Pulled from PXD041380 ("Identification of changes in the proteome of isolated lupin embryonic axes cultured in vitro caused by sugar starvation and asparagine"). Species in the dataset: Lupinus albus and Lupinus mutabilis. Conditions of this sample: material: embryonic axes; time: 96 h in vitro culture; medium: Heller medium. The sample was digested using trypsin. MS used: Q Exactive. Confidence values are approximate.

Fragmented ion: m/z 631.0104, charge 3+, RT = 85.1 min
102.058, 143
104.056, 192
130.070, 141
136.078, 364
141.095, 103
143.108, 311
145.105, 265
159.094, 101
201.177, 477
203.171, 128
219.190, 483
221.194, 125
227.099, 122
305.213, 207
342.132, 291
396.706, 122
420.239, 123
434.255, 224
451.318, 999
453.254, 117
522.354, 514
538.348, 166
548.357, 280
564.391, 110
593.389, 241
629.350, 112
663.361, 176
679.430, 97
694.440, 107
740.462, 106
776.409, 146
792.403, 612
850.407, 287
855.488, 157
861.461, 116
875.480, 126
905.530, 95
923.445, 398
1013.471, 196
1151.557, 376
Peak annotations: 451.318 y1 | 522.354 y2 | 593.389 y3 | 740.462 y4 | 855.488 y5 | 434.255 b1 | 663.361 b3 | 792.403 b4 | 923.445 b5 | 1151.557 b7 | 305.213 cleaved tag
Candidate: [+304.2054]-ETQEMIDFAAK[+304.2054]
Estimated confidence: fairly confident, 90%
Alternatives: [+304.2054]-ETQEMLDFAAK[+304.2054], doubtful, 10%
Mods: an iTRAQ 8-plex tag on the N-terminus and an iTRAQ 8-plex tag on K11; Chemical formula: C69[13C]14H135N19[15N]2O26S; Calculated monoisotopic mass: 1890.0018 Da; Mass error: +4.0 ppm; Explained intensity: 42%; Measured neutral mass: 1890.009 Da